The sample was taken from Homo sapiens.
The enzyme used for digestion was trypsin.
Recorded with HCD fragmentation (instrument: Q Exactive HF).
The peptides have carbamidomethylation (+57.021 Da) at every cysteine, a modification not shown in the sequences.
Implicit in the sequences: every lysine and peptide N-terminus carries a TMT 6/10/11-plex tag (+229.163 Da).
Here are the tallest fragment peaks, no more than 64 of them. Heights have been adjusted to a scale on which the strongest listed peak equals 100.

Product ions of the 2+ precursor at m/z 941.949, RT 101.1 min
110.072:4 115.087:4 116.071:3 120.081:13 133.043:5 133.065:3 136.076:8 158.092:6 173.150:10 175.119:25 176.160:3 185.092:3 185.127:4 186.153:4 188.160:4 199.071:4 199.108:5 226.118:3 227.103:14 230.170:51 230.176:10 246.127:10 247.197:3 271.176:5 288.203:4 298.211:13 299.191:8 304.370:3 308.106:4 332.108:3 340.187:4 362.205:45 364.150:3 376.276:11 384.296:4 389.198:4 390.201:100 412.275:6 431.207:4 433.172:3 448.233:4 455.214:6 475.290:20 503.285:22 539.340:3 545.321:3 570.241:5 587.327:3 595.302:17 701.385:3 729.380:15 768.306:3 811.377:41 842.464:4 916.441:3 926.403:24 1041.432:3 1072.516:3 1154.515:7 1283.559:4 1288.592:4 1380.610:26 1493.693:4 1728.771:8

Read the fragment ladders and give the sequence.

In neutral form, the 2+ precursor at m/z 941.949 has a mass of 1881.883 Da.

y-ion ladder, read starting at the C-terminus, from H2O plus a proton (19.018):
y1 175.119: +156.101 = R
y2 288.203: +113.084 = L/I
y3 448.233: +160.030 = C(+57.02)
y4 595.302: +147.069 = F
y6 811.377: +216.075 = tentatively D + T, or E + S, order unknown
y7 926.403: +115.026 = D
y8 1041.432: +115.029 = D
y9 1154.515: +113.083 = L/I
y10 1283.559: +129.044 = E
y11 1380.610: +97.051 = P
y12 1493.693: +113.083 = L/I
Spacing between the final y ion and MH+: 389.20 = C(+57.02) with the terminal +229.16

In the b series, reading runs from the N-terminus and begins at a proton (1.007):
b1 390.201: +389.194 = C(+57.02) with the terminal +229.16
b2 503.285: +113.084 = L/I
b4 729.380: +226.095 = tentatively E + P, order unknown
b5 842.464: +113.084 = L/I
b7 1072.516: +230.052 = a gap consistent with D + D
b9 1288.592: +216.076 = tentatively D + T, or E + S, order unknown

The steps fix CLPELDD(216.076 Da)FCLR, where a mass stands for residues that they leave open. I and L are not distinguished.

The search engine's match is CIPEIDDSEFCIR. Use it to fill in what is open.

- SE: calculated 216.075, observed 216.076
The peptide's calculated mass is 1881.880 Da.

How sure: 0.99
Matched peaks:
175.119: y1
288.203: y2
448.233: y3
595.302: y4
811.377: y6
926.403: y7
1041.432: y8
1154.515: y9
1283.559: y10
1380.610: y11
1493.693: y12
390.201: b1
503.285: b2
729.380: b4
842.464: b5
1072.516: b7
1288.592: b9
158.092: y1-NH3
271.176: y2-NH3
431.207: y3-NH3
362.205: a1
475.290: a2
701.385: a4
199.108: internal PE-CO
227.103: internal PE
308.106: internal FC
332.108: internal DSE
340.187: internal IPE
364.150: internal SEF
455.214: internal PEID
570.241: internal PEIDD
120.081: Imm-F
133.043: Imm-C(cam)
230.170: whole tag